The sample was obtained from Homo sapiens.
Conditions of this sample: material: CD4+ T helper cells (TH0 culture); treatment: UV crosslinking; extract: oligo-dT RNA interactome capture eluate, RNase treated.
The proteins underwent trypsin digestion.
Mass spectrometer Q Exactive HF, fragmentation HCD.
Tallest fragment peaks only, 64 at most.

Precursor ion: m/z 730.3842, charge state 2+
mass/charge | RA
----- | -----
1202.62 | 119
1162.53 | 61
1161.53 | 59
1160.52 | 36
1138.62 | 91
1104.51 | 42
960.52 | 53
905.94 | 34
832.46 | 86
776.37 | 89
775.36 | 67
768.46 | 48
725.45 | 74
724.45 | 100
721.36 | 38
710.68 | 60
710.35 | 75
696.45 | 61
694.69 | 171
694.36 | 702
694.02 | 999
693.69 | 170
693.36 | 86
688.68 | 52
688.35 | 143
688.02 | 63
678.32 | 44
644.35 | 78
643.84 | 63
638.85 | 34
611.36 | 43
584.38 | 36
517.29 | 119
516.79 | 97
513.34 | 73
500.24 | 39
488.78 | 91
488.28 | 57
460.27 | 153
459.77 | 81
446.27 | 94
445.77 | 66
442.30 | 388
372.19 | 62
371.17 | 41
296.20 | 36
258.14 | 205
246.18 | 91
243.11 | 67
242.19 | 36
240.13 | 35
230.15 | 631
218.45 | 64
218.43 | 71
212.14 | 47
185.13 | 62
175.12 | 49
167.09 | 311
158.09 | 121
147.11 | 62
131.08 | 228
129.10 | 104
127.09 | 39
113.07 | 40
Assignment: (+57.02)-TVNQQTM(+15.99)AAPVVK [more likely than not, 70%]
Fragment matches:
| m/z | ion |
|---|---|
| 129.10 | y1-H2O |
| 131.08 | a1 |
| 147.11 | y1 |
| 230.15 | a2 |
| 240.13 | b2-H2O |
| 246.18 | y2 |
| 258.14 | b2 |
| 296.20 | int PVV |
| 371.17 | int NQQ |
| 372.19 | b3 |
| 442.30 | y4 |
| 500.24 | b4 |
| 513.34 | y5 |
| 584.38 | y6 |
| 768.46 | y8-CH4SO |
| 832.46 | y8 |
| 960.52 | y9 |
| 1138.62 | y11-CH4SO |
| 1202.62 | y11 |